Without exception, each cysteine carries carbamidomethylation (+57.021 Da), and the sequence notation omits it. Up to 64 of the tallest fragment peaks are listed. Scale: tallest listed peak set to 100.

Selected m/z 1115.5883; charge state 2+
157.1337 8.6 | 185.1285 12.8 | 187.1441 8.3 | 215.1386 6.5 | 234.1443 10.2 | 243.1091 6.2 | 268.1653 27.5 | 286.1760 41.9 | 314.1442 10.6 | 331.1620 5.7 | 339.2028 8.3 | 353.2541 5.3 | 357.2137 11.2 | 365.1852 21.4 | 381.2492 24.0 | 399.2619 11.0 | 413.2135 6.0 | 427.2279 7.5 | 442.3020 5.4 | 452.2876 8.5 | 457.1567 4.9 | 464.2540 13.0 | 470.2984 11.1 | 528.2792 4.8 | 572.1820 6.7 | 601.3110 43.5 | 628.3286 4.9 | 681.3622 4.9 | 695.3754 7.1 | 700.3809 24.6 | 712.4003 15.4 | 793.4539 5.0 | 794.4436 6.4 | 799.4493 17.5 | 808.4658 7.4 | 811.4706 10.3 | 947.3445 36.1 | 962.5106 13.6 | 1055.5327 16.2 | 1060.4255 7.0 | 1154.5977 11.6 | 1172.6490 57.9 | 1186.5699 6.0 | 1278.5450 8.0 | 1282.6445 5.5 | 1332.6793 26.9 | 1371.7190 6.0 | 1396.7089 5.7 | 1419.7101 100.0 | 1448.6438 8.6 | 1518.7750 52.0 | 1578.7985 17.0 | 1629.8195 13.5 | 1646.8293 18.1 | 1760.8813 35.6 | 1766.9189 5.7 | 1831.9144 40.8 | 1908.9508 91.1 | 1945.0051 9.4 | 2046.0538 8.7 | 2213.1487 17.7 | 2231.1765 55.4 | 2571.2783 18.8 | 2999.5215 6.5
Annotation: [(234.1443, "y2"), (365.1852, "y3"), (464.2540, "y4"), (601.3110, "y5"), (700.3809, "y6"), (799.4493, "y7"), (962.5106, "y8"), (1172.6490, "y10"), (1332.6793, "y11"), (1419.7101, "y12"), (1518.7750, "y13"), (1646.8293, "y14"), (1760.8813, "y15"), (1831.9144, "y16"), (1945.0051, "y17"), (2046.0538, "y18"), (185.1285, "b2"), (286.1760, "b3"), (399.2619, "b4"), (470.2984, "b5"), (712.4003, "b7"), (811.4706, "b8"), (1766.9189, "b16"), (1629.8195, "y14-NH3"), (268.1653, "b3-H2O"), (381.2492, "b4-H2O"), (452.2876, "b5-H2O"), (695.3754, "b7-NH3"), (793.4539, "b8-H2O"), (794.4436, "b8-NH3"), (157.1337, "a2"), (442.3020, "a5"), (187.1441, "int IT-CO"), (215.1386, "int IT"), (243.1091, "int NQ"), (314.1442, "int ANQ"), (413.2135, "int ANQV"), (427.2279, "int IANQ")]
Putative peptide: AITIANQVSCPLYVVHVMSK
Conf.: 0.99
Mods: only the fixed ones | Calculated mass: 2229.1650 Da | Precursor mass error: -1.3 ppm | Bond coverage: 16 of 19 | From protein: dihydropyrimidinase (NEMVEDRAFT_v1g161336, A7RPQ7) | Taxon: Nematostella vectensis | Residues the ladder does not order: A1-I2, P11-L12, S19-K20

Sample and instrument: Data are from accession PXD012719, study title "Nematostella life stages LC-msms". The sample was obtained from Nematostella vectensis. Protease: trypsin. Acquisition was done on Q Exactive. The software merged each recognised isotope cluster into one peak at charge 1.